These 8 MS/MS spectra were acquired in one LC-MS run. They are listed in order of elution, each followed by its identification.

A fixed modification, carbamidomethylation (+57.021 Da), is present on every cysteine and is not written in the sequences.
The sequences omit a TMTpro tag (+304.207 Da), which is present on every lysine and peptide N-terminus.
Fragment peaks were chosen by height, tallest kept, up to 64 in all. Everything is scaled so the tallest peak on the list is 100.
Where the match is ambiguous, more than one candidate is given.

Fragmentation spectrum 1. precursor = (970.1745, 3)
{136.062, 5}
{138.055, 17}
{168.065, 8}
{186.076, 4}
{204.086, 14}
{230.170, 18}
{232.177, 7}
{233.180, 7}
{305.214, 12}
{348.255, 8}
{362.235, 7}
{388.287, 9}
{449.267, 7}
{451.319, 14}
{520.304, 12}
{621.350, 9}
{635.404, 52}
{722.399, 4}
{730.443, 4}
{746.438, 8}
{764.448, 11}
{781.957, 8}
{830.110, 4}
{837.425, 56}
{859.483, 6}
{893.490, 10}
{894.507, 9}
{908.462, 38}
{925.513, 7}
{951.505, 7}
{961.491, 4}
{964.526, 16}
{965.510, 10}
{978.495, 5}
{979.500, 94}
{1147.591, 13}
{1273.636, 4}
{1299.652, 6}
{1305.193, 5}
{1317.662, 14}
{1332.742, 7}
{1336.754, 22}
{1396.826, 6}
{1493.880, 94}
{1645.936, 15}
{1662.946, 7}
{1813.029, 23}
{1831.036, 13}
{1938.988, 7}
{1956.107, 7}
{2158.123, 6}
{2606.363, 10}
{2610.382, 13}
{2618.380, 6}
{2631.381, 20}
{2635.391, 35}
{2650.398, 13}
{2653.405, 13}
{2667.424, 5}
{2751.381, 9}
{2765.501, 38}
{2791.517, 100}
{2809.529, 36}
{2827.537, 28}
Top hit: GSATTDAAPATS(ph)PKAEEPSK (98%)
Modified residues: phosphorylation on S12
Error: -1.1 ppm
Backbone bonds with an ion: 16 of 19
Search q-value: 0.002
Precursor neutral mass: 2907.502 Da
Ions assigned: y1+ +K at 451.319 | y3+ +PS at 635.404 | y4+ +E at 764.448 | y5+ +E at 893.490 | y6+ +A at 964.526 | y7+ +K at 1396.826 | y8+ +P at 1493.880 | y12++ at 965.510 | b1+ +G at 362.235 | b2+ +S at 449.267 | b3+ +A at 520.304 | b4+ +T at 621.350 | b5+ +T at 722.399 | b6+ +D at 837.425 | b7+ +A at 908.462 | b8+ +A at 979.500 | b10+ +PA at 1147.591 | y4-H2O+ at 746.438 | y9-H3PO4++ at 781.957 | b8-H2O+ at 961.491 | b12-H3PO4+ at 1317.662 | a8+ at 951.505 | internal PKAE at 730.443 | internal PKAEE at 859.483 | cleaved tag at 305.214

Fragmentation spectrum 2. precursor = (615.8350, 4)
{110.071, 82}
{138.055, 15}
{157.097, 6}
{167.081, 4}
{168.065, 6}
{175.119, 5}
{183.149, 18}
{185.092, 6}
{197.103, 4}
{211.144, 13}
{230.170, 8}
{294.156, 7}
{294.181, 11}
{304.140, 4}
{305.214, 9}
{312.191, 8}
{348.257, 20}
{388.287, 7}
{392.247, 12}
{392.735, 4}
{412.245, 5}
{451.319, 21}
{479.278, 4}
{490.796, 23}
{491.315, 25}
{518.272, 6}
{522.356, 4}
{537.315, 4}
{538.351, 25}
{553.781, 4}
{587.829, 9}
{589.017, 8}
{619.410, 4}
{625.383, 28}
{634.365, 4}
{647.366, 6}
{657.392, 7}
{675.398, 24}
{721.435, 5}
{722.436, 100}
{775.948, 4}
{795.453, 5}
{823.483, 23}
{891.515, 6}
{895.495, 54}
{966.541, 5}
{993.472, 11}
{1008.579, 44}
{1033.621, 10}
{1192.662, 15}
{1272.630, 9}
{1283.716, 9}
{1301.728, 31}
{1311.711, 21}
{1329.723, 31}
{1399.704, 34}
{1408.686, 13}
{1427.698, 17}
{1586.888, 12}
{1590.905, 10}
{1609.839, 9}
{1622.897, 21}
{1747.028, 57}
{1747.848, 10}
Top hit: SVPSHT(ph)LPSHPLTPSSK (95%)
Modified residues: phosphorylation on T6
Error: +1.6 ppm
Backbone bonds with an ion: 11 of 16
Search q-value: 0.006
Precursor neutral mass: 2459.311 Da
Ions assigned: y1+ +K at 451.319 | y2+ +S at 538.351 | y3+ +S at 625.383 | y4+ +P at 722.436 | y5+ +T at 823.483 | y5++ at 412.245 | y7+ +PL at 1033.621 | b1+ +S at 392.247 | b2+ +V at 491.315 | b4+ +PS at 675.398 | b6+ +HT(ph) at 993.472 | b7++ +L at 553.781 | b10+ +PSH at 1427.698 | y12-H3PO4++ at 775.948 | b4-H2O+ at 657.392 | b6-H3PO4+ at 895.495 | b7-H3PO4+ at 1008.579 | b9-H3PO4+ at 1192.662 | b9-H2O+ at 1272.630 | b10-H3PO4+ at 1329.723 | a10+ at 1399.704 | internal PS-CO at 157.097 | internal PS-H2O at 167.081 | internal LP-CO at 183.149 | internal PS at 185.092 | internal LP at 211.144 | internal PLT-H2O at 294.181 | internal PLT at 312.191 | H immonium at 110.071 | cleaved tag at 305.214

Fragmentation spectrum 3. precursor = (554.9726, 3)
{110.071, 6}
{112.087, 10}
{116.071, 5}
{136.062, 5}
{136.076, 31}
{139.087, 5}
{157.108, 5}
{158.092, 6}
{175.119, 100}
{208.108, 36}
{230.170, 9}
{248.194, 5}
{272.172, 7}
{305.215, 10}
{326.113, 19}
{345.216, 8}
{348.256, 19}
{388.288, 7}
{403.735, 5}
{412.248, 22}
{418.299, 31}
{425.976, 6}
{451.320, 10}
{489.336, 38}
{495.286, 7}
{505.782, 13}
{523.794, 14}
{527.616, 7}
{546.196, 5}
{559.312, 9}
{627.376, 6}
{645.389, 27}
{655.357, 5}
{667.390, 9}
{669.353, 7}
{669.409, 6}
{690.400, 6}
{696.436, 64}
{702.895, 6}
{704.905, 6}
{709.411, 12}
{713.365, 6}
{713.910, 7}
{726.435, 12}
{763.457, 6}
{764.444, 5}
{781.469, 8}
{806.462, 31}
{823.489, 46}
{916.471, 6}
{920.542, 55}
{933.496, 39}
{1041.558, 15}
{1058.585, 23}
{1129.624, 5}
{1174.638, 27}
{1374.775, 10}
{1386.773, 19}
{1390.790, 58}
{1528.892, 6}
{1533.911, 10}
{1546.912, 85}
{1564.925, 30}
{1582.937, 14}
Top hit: LASS(ph)PPGGALRPR (98%)
Modified residues: phosphorylation on S4
Error: +1.2 ppm
Backbone bonds with an ion: 8 of 12
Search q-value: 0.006
Precursor neutral mass: 1661.896 Da
Ions assigned: y1+ +R at 175.119 | y2+ +P at 272.172 | y6+ at 669.409 | y7+ +G at 726.435 | y8+ +P at 823.489 | y8++ at 412.248 | y9+ +P at 920.542 | b1+ +L at 418.299 | b2+ +A at 489.336 | y1-H2O+ at 157.108 | y1-NH3+ at 158.092 | y7-NH3+ at 709.411 | y8-NH3+ at 806.462 | y8-NH3++ at 403.735 | y10-H3PO4++ at 495.286 | b4-H3PO4+ at 645.389 | R-NH3 immonium at 112.087 | cleaved tag at 305.215

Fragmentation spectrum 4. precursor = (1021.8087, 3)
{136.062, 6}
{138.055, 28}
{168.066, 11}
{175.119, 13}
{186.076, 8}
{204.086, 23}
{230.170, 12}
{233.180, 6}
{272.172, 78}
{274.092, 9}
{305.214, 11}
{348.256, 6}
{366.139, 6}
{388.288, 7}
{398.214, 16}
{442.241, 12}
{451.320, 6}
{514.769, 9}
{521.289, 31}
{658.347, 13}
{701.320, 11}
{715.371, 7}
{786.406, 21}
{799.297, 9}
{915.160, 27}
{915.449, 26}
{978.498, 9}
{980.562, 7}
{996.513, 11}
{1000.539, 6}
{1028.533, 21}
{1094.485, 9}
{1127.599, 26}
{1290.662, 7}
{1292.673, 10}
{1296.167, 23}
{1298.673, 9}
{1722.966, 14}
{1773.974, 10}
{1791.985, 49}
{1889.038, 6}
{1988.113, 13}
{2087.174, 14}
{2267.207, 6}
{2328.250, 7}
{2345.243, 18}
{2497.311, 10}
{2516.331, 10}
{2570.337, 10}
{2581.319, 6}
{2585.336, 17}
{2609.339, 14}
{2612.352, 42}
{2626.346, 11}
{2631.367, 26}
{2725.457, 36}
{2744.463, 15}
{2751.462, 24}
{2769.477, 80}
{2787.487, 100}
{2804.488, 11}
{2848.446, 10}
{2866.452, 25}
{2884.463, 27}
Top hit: TDHGAEIVY(ph)KS(ph)PVVSGDTS(ph)PR (90%)
Modified residues: phosphorylation on Y9, phosphorylation on S11 and phosphorylation on S19
Error: -0.2 ppm
Backbone bonds with an ion: 11 of 20
Precursor neutral mass: 3062.404 Da
Ions assigned: y1+ +R at 175.119 | y2+ +P at 272.172 | y7+ at 799.297 | y10+ +PVV at 1094.485 | b2+ +TD at 521.289 | b3+ +H at 658.347 | b4+ +G at 715.371 | b5+ +A at 786.406 | b6+ +E at 915.449 | b7+ +I at 1028.533 | b7++ at 514.769 | b8+ +V at 1127.599 | y4-H3PO4+ at 442.241 | y7-H3PO4+ at 701.320 | y10-H3PO4+ at 996.513 | a7+ at 1000.539 | cleaved tag at 305.214

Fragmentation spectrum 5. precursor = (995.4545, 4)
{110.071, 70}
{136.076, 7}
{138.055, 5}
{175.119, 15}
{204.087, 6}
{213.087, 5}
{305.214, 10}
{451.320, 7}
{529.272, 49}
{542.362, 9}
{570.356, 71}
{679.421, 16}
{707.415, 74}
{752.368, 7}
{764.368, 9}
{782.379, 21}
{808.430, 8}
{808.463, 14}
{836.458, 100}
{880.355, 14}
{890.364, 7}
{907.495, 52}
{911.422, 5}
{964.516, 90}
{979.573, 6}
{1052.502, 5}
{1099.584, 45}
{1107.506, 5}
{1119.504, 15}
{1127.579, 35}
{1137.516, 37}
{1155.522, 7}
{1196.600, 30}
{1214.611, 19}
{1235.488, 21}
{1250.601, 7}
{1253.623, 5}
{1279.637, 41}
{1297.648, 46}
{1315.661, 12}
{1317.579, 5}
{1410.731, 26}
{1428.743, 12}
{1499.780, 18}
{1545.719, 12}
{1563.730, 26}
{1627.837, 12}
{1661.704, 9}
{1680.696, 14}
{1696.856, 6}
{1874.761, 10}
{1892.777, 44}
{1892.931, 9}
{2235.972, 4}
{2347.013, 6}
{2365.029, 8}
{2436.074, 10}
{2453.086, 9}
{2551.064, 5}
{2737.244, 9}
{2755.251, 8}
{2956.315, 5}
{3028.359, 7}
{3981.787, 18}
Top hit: PPAHEAGYSTLAQSYTSDHPSELPEEPSS(ph)PQER (85%) or PPAHEAGYSTLAQSYTSDHPSELPEEPS(ph)SPQER (15%)
Modified residues: phosphorylation on S29
Error: -0.7 ppm
Backbone bonds with an ion: 16 of 32
Precursor neutral mass: 3977.789 Da
Ions assigned, taking the likeliest candidate: y1+ +R at 175.119 | y4+ +PQE at 529.272 | y7+ +PSS(ph) at 880.355 | y10+ +PEE at 1235.488 | y14+ at 1661.704 | y22+ at 2551.064 | b3+ +PPA at 570.356 | b4+ +H at 707.415 | b5+ +E at 836.458 | b6+ +A at 907.495 | b7+ +G at 964.516 | b8+ +Y at 1127.579 | b9+ +S at 1214.611 | b10+ +T at 1315.661 | b11+ +L at 1428.743 | b12+ +A at 1499.780 | b13+ +Q at 1627.837 | y7-H3PO4+ at 782.379 | y8-H3PO4+ at 911.422 | y10-H3PO4+ at 1137.516 | y11-H3PO4+ at 1250.601 | y14-H3PO4+ at 1563.730 | y22-H3PO4+ at 2453.086 | b9-H2O+ at 1196.600 | b10-H2O+ at 1297.648 | b11-H2O+ at 1410.731 | b14-H2O+ at 1696.856 | a3+ at 542.362 | a4+ at 679.421 | a5+ at 808.463 | a8+ at 1099.584 | H immonium at 110.071 | Y immonium at 136.076 | cleaved tag at 305.214

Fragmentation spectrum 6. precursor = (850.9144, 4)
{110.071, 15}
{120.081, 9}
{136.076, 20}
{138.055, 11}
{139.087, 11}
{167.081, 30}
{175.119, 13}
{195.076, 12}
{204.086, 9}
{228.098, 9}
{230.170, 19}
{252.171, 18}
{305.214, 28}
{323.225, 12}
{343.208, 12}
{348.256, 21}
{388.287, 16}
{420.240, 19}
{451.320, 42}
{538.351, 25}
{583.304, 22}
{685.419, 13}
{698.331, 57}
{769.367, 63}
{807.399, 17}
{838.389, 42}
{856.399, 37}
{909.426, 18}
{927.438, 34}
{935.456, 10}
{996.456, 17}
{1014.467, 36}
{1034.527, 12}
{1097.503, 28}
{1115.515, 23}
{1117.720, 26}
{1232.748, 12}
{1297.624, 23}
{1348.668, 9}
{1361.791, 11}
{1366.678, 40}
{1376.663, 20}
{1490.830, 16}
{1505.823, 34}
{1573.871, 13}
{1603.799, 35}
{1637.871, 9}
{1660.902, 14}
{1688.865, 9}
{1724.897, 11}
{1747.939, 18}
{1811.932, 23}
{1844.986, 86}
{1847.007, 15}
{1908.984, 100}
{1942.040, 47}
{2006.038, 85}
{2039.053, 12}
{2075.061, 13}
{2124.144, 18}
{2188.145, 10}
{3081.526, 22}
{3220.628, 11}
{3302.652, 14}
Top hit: DYN(deam)AS(ph)ASTISPPSSM(ox)EEDKFSK (90%)
Modified residues: deamidation on N3, phosphorylation on S5 and oxidation on M15
Error: +1.0 ppm
Backbone bonds with an ion: 16 of 21
Precursor neutral mass: 3399.628 Da
Ions assigned: y1+ +K at 451.320 | y2+ +S at 538.351 | y3+ +F at 685.419 | y4+ +K at 1117.720 | y5+ +D at 1232.748 | y6+ +E at 1361.791 | y7+ +E at 1490.830 | y8+ +M(ox) at 1637.871 | y9+ +S at 1724.897 | y10+ +S at 1811.932 | y11+ +P at 1908.984 | y12+ +P at 2006.038 | b1+ +D at 420.240 | b2+ +Y at 583.304 | b3+ +N(deam) at 698.331 | b4+ +A at 769.367 | y8-CH4SO+ at 1573.871 | y9-CH4SO+ at 1660.902 | y10-CH4SO+ at 1747.939 | y11-CH4SO+ at 1844.986 | y12-CH4SO+ at 1942.040 | y13-H2O+ at 2075.061 | y14-H2O+ at 2188.145 | b5-H3PO4+ at 838.389 | b6-H3PO4+ at 909.426 | b7-H3PO4+ at 996.456 | b8-H3PO4+ at 1097.503 | b10-H3PO4+ at 1297.624 | F immonium at 120.081 | Y immonium at 136.076 | cleaved tag at 305.214

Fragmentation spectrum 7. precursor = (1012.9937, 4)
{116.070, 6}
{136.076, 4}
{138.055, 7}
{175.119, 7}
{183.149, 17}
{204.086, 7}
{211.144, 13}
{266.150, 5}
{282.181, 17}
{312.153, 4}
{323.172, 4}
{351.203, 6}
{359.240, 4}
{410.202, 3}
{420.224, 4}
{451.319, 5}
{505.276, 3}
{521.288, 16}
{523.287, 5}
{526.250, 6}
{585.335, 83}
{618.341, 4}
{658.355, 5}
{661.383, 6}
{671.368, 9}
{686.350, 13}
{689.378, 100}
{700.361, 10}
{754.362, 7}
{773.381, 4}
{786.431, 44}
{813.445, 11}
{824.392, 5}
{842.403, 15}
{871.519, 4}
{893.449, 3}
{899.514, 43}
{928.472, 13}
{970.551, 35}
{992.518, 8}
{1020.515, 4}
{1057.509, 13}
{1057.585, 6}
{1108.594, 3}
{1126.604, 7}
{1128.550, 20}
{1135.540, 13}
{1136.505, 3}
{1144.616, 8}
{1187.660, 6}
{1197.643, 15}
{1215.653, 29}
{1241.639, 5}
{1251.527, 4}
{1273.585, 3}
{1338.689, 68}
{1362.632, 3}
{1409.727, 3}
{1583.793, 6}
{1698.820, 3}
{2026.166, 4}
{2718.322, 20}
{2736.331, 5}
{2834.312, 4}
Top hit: SEPAPLASSAPPAGS(ph)LYSSPVN(deam)SSAPLAEDIDPELAR (90%)
Modified residues: phosphorylation on S15 and deamidation on N22
Error: -1.7 ppm
Backbone bonds with an ion: 22 of 36
Precursor neutral mass: 4047.946 Da
Ions assigned: y1+ +R at 175.119 | y3+ +LA at 359.240 | y5+ +PE at 585.335 | y6+ +D at 700.361 | y7+ +I at 813.445 | y8+ +D at 928.472 | y9+ +E at 1057.509 | y10+ +A at 1128.550 | y11+ +L at 1241.639 | y12+ +P at 1338.689 | y13+ +A at 1409.727 | y15+ +SS at 1583.793 | y16+ +N(deam) at 1698.820 | y27+ at 2834.312 | b2+ +SE at 521.288 | b3+ +P at 618.341 | b4+ +A at 689.378 | b5+ +P at 786.431 | b6+ +L at 899.514 | b7+ +A at 970.551 | b8+ +S at 1057.585 | b9+ +S at 1144.616 | b10+ +A at 1215.653 | y27-H3PO4+ at 2736.331 | b4-H2O+ at 671.368 | b9-H2O+ at 1126.604 | b10-H2O+ at 1197.643 | a4+ at 661.383 | a6+ at 871.519 | a10+ at 1187.660 | internal PL-CO at 183.149 | internal PL at 211.144 | internal PAP at 266.150 | internal APL at 282.181 | internal PVN(deam) at 312.153 | internal PPAG at 323.172 | internal PLAED at 526.250 | Y immonium at 136.076

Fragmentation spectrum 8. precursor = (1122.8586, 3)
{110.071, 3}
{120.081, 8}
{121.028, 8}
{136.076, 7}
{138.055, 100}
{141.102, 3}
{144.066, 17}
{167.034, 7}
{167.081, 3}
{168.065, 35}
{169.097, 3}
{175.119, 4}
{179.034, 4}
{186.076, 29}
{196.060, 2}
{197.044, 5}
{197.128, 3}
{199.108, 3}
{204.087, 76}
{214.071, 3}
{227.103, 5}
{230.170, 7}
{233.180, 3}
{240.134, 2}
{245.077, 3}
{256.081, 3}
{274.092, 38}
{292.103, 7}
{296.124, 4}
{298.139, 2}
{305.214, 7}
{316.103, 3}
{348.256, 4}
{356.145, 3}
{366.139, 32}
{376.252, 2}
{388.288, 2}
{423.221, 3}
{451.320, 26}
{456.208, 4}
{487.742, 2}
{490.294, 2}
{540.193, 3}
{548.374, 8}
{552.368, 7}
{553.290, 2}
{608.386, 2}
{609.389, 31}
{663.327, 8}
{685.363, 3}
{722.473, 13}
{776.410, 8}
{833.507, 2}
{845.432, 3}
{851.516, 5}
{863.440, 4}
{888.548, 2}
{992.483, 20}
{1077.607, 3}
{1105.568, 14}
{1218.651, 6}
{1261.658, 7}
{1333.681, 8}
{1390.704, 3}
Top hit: NEDLSELLN(deam)GMDEELDS(ph)PEELGTK (90%)
Modified residues: deamidation on N9 and phosphorylation on S17
Error: -2.0 ppm
Backbone bonds with an ion: 14 of 23
Precursor neutral mass: 3365.554 Da
Ions assigned: y1+ +K at 451.320 | y2+ +T at 552.368 | y3+ +G at 609.389 | y4+ +L at 722.473 | y5+ +E at 851.516 | y7+ +PE at 1077.607 | b3+ +NED at 663.327 | b4+ +L at 776.410 | b5+ +S at 863.440 | b6+ +E at 992.483 | b7+ +L at 1105.568 | b8+ +L at 1218.651 | b9+ +N(deam) at 1333.681 | b10+ +G at 1390.704 | y5-H2O+ at 833.507 | y9-H3PO4+ at 1261.658 | b5-H2O+ at 845.432 | internal PEE at 356.145 | cleaved tag at 305.214

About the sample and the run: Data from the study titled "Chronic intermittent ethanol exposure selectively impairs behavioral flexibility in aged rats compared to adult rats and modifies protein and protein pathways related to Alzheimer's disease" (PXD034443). The analysed material came from Rattus norvegicus. Conditions of this sample: material: hippocampus; time: aged (70 weeks old at start); extract: phosphopeptide enrichment; tmt mix: ethanol gavage and water gavage rats; fraction: 5. Proteins were digested with trypsin. The instrument was Q Exactive HF.